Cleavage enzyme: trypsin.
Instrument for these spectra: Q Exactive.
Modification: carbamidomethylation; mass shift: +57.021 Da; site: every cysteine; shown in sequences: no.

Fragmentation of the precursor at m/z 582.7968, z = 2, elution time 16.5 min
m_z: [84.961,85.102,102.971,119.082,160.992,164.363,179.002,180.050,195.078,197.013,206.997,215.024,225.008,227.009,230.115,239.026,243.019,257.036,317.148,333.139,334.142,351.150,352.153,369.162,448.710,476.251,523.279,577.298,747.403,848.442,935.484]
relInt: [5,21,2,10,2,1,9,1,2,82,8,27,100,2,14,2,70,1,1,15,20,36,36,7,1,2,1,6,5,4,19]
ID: TQSTGITSQGGK
Conf.: 0.90
Mods: none
Theoretical neutral mass: 1163.5782 Da
Bond coverage: 5 of 11
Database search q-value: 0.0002
Annotated peaks:
230.12 b2
317.15 b3
476.25 y5
577.30 y6
747.40 y8
935.48 y10